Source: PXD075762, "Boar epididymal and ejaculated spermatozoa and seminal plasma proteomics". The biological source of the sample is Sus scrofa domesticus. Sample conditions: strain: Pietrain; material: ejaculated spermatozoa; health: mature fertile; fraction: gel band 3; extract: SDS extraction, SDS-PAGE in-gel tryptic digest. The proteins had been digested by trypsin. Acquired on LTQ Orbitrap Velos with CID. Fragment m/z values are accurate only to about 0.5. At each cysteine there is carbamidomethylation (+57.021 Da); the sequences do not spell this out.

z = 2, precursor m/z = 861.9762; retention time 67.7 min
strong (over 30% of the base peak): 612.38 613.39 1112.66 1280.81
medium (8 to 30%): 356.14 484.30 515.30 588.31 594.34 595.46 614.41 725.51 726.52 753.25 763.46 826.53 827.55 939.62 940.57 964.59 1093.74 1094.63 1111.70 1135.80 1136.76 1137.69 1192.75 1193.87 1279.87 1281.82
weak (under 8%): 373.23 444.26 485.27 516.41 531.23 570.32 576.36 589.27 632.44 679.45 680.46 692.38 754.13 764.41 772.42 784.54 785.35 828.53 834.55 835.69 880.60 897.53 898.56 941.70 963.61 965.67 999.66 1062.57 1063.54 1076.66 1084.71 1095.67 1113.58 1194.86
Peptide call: W(diox)PGASGPVLTLPPGTLK (prob. 90%)
Mods: dioxidation on W1
Elemental formula: C80H127N19O23
Precursor error: +1.5 ppm
Share of listed intensity explained: 36%
Observed mass: 1721.938 Da
Fragment assignments: 515.30 -> y5, 612.38 -> y6, 725.51 -> y7, 826.53 -> y8, 939.62 -> y9, 1135.80 -> y11, 1192.75 -> y12, 1279.87 -> y13, 753.25 -> y16++, 373.23 -> b3, 444.26 -> b4, 531.23 -> b5, 588.31 -> b6, 784.54 -> b8, 897.53 -> b9, 1111.70 -> b11, 594.34 -> y6-H2O, 356.14 -> b3-NH3, 570.32 -> b6-H2O, 589.27 -> b6 isotope